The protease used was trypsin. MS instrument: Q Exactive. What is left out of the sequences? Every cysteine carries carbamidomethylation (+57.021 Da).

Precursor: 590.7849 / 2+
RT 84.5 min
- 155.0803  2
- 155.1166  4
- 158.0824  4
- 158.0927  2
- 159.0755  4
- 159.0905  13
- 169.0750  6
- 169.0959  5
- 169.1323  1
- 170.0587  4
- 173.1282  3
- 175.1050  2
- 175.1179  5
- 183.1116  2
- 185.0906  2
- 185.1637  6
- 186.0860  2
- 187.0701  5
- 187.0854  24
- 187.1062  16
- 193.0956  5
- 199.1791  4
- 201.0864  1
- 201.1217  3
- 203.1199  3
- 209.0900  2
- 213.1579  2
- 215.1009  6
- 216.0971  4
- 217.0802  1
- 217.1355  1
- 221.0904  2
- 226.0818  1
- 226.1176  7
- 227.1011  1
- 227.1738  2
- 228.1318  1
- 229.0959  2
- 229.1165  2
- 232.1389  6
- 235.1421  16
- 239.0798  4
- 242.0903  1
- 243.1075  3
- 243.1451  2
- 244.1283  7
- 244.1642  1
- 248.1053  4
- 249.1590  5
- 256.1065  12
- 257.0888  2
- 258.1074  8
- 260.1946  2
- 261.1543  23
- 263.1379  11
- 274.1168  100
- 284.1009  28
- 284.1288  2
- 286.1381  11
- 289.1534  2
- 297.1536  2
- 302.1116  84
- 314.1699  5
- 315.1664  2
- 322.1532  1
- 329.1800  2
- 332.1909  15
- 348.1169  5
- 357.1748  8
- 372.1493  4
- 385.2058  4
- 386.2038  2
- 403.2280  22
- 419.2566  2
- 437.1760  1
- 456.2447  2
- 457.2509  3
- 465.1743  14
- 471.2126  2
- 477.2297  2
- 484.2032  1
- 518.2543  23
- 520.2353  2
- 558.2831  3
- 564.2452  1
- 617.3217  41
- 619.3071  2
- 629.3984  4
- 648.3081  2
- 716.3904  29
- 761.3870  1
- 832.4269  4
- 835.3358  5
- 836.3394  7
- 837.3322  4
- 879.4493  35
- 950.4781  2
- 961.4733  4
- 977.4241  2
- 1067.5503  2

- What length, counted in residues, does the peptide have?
  10 residues.

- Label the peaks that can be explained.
  261.1543 [y2 +NK] | 332.1909 [y3 +A] | 403.2280 [y4 +A] | 518.2543 [y5 +D] | 617.3217 [y6 +V] | 716.3904 [y7 +V] | 879.4493 [y8 +Y] | 302.1116 [b2 +DW] | 465.1743 [b3 +Y] | 564.2452 [b4 +V] | 243.1451 [y2-H2O] | 244.1283 [y2-NH3] | 315.1664 [y3-NH3] | 386.2038 [y4-NH3] | 284.1009 [b2-H2O] | 274.1168 [a2] | 437.1760 [a3] | 158.0927 [internal-AN-CO] | 159.0755 [internal-DA-CO] | 186.0860 [internal-AN] | 187.0701 [internal-DA] | 187.1062 [internal-VD-CO] | 215.1009 [internal-VD] | 235.1421 [internal-YV-CO] | 258.1074 [internal-DAA] | 263.1379 [internal-YV] | 286.1381 [internal-VDA] | 314.1699 [internal-VVD] | 357.1748 [internal-VDAA] | 372.1493 [internal-DAAN] | 385.2058 [internal-VVDA] | 477.2297 [internal-YVVD] | 159.0905 [W immonium]

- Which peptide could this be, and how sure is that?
  DWYVVDAANK
Chance of being right: 99%

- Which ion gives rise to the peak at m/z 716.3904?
  Peak m/z 716.3904 -> y7: the last 7 residues (VVDAANK), charge 1+.

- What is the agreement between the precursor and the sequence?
  Theory gives m/z 590.7853; the error is then -0.7 ppm.

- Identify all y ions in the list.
  y2, y3, y4, y5, y6, y7 and y8.